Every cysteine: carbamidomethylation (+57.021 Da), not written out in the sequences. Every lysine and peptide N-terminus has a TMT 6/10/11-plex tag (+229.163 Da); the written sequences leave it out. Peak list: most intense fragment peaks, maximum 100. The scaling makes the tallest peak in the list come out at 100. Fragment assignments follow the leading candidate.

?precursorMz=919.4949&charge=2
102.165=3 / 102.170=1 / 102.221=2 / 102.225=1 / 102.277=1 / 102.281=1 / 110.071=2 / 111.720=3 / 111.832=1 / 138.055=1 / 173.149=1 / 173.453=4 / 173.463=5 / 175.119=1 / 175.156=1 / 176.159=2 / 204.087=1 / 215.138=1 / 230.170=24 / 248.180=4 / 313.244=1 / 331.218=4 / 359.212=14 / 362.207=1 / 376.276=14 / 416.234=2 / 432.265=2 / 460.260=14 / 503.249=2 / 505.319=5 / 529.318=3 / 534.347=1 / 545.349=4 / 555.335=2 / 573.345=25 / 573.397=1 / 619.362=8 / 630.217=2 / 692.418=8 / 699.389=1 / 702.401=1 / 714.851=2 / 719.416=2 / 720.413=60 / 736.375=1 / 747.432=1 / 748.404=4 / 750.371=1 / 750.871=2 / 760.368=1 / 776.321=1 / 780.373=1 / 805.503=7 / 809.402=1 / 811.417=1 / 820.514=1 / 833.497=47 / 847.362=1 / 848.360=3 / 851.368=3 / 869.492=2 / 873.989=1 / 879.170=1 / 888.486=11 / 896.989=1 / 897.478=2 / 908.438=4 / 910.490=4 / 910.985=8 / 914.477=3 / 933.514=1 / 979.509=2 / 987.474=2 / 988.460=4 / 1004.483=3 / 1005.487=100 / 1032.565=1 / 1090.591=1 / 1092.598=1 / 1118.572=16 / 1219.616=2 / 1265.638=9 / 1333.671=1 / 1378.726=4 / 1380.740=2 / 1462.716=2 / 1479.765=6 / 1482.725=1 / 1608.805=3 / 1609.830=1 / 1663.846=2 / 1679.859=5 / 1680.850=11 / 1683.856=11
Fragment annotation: 376.276 -> y1; 505.319 -> y2; 619.362 -> y3; 748.404 -> y4; 908.438 -> y5; 1005.487 -> y6; 503.249 -> y6^2; 1118.572 -> y7; 1265.638 -> y8; 1378.726 -> y9; 1479.765 -> y10; 359.212 -> b1; 460.260 -> b2; 573.345 -> b3; 720.413 -> b4; 833.497 -> b5; 1090.591 -> b7; 1219.616 -> b8; 1333.671 -> b9; 1462.716 -> b10; 987.474 -> y6-H2O; 988.460 -> y6-NH3; 555.335 -> b3-H2O; 702.401 -> b4-H2O; 331.218 -> a1; 432.265 -> a2; 545.349 -> a3; 692.418 -> a4; 805.503 -> a5; 910.490 -> prec-H2O^2; 910.985 -> prec-NH3^2; 215.138 -> internal TL; 362.207 -> internal TLF; 630.217 -> internal PCENE; 230.170 -> tag ion
Candidate: ETLFIPCENEK [confident]
Calculated mass: 1836.9697 Da | Intensity explained: 75% | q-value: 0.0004 | Protein: Peptide-N(4)-(N-acetyl-beta-glucosaminyl)asparagine amidase (NGLY1, Q96IV0) | Taxon: Homo sapiens | Residues the ladder does not order: none

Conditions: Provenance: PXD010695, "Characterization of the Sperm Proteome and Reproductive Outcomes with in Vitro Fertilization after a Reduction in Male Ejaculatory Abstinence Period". Sample organism: Homo sapiens. Conditions of this sample: material: sperm from semen; clinical group: normal. enzyme=trypsin. How were the spectra acquired? On Orbitrap Fusion, using HCD.